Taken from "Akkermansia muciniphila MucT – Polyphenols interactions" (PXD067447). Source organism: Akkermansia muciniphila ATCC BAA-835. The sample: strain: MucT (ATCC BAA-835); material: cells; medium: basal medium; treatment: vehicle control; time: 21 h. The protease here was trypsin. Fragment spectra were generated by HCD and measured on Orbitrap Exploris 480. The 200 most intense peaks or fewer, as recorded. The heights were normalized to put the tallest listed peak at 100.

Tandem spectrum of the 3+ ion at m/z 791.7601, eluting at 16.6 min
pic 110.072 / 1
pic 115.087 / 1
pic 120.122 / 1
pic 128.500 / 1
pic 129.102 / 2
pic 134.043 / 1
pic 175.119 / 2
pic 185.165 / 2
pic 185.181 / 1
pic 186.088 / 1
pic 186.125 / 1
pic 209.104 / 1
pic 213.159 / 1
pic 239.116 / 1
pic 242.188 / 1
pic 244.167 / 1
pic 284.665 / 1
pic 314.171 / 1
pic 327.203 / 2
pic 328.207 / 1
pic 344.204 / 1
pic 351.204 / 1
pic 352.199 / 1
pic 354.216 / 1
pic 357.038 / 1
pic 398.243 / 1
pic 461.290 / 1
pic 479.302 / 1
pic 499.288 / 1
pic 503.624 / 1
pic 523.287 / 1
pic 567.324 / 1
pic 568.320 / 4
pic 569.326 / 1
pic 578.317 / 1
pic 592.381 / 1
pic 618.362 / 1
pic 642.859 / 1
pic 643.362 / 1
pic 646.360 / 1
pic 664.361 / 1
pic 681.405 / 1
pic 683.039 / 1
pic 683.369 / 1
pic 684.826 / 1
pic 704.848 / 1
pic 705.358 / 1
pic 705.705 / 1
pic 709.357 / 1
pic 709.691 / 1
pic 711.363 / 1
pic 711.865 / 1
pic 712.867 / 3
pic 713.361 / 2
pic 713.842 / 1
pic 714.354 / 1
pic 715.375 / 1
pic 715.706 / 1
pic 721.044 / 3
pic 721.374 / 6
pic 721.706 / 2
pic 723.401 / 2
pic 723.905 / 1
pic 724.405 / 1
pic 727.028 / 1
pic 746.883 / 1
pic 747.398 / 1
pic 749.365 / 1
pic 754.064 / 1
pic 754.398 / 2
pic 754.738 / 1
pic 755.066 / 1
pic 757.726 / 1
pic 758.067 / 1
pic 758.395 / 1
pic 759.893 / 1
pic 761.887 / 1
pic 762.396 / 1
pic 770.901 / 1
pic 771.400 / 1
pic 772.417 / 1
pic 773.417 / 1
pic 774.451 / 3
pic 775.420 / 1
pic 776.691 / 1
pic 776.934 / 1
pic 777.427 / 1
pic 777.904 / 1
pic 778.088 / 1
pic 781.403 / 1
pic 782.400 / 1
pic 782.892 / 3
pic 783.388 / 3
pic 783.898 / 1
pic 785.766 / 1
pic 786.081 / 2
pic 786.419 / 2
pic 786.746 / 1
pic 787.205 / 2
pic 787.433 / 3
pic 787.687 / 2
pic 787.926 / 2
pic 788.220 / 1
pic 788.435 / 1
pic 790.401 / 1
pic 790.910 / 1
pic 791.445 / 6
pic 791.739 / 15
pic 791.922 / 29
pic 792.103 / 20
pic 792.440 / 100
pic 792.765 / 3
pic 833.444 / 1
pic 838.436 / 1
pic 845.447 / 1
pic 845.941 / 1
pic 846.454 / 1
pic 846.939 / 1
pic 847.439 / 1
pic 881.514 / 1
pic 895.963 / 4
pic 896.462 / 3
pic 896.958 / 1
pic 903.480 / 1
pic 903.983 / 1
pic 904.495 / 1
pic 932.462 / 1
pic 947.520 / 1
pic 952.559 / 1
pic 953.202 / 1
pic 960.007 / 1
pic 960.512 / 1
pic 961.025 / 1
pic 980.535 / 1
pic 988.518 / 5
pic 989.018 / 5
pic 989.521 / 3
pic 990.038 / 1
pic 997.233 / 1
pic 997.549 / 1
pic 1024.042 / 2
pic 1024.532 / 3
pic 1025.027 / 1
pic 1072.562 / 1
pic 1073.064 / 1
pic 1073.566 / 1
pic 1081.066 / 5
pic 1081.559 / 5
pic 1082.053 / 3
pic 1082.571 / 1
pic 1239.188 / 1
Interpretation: LVNAGKTDEARHEASILPGPAAR
Confidence in the match: 99%
Alternative assignments: none
Modifications: none
Chemical formula: C101H169N33O33
Calculated mass: 2372.2561 Da
Share of listed intensity explained: 27%
Cleavages seen: 15 of 22
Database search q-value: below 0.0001
Source protein: MotA/TolQ/ExbB proton channel (Amuc_0287, B2UMS3)
Protein's organism: Akkermansia muciniphila
Peak annotations:
mz,ion
110.072,immonium H
175.119,y1
185.165,a2
186.088,internal NA
186.125,internal GK
213.159,b2
284.665,y6(2+)
327.203,b3
328.207,b3 isotope
398.243,b4
568.320,y6
569.326,y6 isotope
578.317,b11(2+)
681.405,y7
711.363,b13(2+)
721.044,y21(3+)
721.374,y21(3+) isotope
721.706,y21(3+) 2nd isotope
723.401,y14(2+)
723.905,y14(2+) isotope
724.405,y14(2+) 2nd isotope
746.883,b14(2+)
754.064,y22(3+)
754.398,y22(3+) isotope
754.738,y22(3+) 2nd isotope
755.066,y22(3+) 3rd isotope
781.403,b15-H2O(2+)
782.400,b8-NH3
785.766,p-H2O(3+)
786.081,p-NH3(3+)
786.419,p-NH3(3+) isotope
838.436,b16-NH3(2+)
845.447,y16(2+)
845.941,y16(2+) isotope
846.939,b16(2+)
847.439,b16(2+) isotope
881.514,y9
895.963,y17(2+)
896.462,y17(2+) isotope
896.958,y17(2+) 2nd isotope
903.480,b17(2+)
903.983,b17(2+) isotope
952.559,y10
960.007,y18(2+)
960.512,y18(2+) isotope
980.535,b19(2+)
988.518,y19(2+)
989.018,y19(2+) isotope
989.521,y19(2+) 2nd isotope
1024.042,y20(2+)
1072.562,y21-NH3(2+)
1073.064,y21-NH3(2+) isotope
1073.566,y21-NH3(2+) 2nd isotope
1081.066,y21(2+)
1081.559,y21(2+) isotope
1082.053,y21(2+) 2nd isotope